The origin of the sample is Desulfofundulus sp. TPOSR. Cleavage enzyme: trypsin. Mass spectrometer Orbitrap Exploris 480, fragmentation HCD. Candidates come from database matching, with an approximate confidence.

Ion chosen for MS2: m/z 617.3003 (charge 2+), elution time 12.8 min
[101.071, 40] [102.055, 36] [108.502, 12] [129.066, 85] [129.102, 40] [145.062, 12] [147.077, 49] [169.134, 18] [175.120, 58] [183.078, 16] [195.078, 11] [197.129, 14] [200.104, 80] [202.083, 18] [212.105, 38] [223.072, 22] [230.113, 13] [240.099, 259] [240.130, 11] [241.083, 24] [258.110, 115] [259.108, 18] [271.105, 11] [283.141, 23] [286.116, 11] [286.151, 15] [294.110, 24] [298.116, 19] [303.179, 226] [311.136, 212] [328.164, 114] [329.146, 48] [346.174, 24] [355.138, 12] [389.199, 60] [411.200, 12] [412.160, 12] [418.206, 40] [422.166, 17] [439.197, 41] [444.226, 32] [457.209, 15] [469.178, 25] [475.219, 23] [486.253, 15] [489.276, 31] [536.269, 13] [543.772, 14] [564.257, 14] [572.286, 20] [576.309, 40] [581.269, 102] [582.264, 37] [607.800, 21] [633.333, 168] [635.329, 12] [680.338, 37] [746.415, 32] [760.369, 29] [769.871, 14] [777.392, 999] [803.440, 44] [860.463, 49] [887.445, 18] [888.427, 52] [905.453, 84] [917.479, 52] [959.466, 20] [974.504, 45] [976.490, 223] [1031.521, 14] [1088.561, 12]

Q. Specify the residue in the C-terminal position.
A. R (arginine).

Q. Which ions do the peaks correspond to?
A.
m/z 175.12: y1 +R
m/z 303.18: y2 +Q
m/z 418.21: y3 +D
m/z 581.27: y4 +Y
m/z 680.34: y5 +V
m/z 777.39: y6 +P
m/z 389.20: y6++
m/z 905.45: y7 +Q
m/z 976.49: y8 +A
m/z 258.11: b2 +EQ
m/z 329.15: b3 +A
m/z 457.21: b4 +Q
m/z 286.15: y2-NH3
m/z 760.37: y6-NH3
m/z 887.45: y7-H2O
m/z 888.43: y7-NH3
m/z 444.23: y7-H2O++
m/z 959.47: y8-NH3
m/z 543.77: y9-H2O++
m/z 240.10: b2-H2O
m/z 241.08: b2-NH3
m/z 311.14: b3-H2O
m/z 439.20: b4-H2O
m/z 102.06: a1
m/z 230.11: a2
m/z 169.13: int. PV-CO
m/z 197.13: int. PV
m/z 200.10: int. QA
m/z 328.16: int. QAQ
m/z 475.22: int. PVYD
m/z 101.07: Q immonium

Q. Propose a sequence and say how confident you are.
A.
#1 EQAQPVYDQR - confident

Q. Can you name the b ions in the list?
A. b2, b3 and b4.